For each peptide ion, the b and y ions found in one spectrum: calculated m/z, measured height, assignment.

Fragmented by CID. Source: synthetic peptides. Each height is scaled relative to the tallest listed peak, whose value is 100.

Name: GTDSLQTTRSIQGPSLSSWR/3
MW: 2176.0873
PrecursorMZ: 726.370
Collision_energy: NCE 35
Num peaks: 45
268.135 2 y4++
274.103 2 b3
324.677 2 y5++
361.135 9 b4
361.198 9 y2
368.193 6 y6++
416.719 28 y7++
445.230 11 y8++
448.230 16 y3
474.219 10 b5
509.259 21 y9++
524.257 12 b10++
535.262 41 y4
565.801 10 y10++
580.799 31 b11++
602.278 16 b6
609.317 9 y11++
644.828 61 b12++
648.346 17 y5
673.339 54 b13++
687.368 18 y12++
735.378 6 y6
765.381 9 b15++
788.416 41 y14++
804.373 12 b8
821.923 9 b16++
832.431 62 y7
852.445 81 y15++
865.439 17 b17++
889.453 100 y8
908.955 10 b18++
908.987 10 y16++
952.503 15 y17++
960.474 13 b9
1001.995 13 b19++
1010.016 8 y18++
1017.511 76 y9
1047.506 11 b10
1060.540 3 y19++
1130.595 3 y10
1160.591 25 b11
1217.627 4 y11
1288.649 9 b12
1345.671 10 b13
1703.882 1 y15

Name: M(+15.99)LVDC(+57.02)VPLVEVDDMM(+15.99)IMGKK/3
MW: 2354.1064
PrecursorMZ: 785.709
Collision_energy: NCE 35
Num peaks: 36
232.138 1 y4++
261.127 8 b2
275.208 1 y2
332.229 1 y3
360.195 14 b3
362.198 1 y6++
427.718 1 y7++
463.270 1 y4
475.222 4 b4
485.232 2 y8++
576.354 2 y5
592.280 4 y10++
635.253 5 b5
706.335 2 y12++
723.389 7 y6
734.321 5 b6
811.404 30 y14++
831.374 3 b7
854.430 7 y7
860.938 15 y15++
940.953 15 y16++
944.458 3 b8
969.457 5 y8
998.467 94 y17++
1043.526 3 b9
1048.001 100 y18++
1084.484 5 y9
1105.008 5 b19++
1172.569 2 b10
1183.552 2 y10
1271.637 1 b11
1312.595 3 y11
1386.664 1 b12
1411.663 1 y12
1501.691 1 b13
1621.800 1 y14

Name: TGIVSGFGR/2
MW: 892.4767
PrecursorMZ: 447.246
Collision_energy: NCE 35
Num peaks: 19
159.076 4 b2
175.119 1 y1
218.619 1 y4++
232.140 4 y2
262.135 1 y5++
272.160 53 b3
311.669 1 y6++
371.229 38 b4
379.209 7 y3
396.722 1 y8++
436.230 45 y4
458.261 14 b5
515.282 3 b6
523.262 95 y5
622.331 100 y6
662.351 2 b7
719.372 1 b8
735.415 9 y7
792.436 2 y8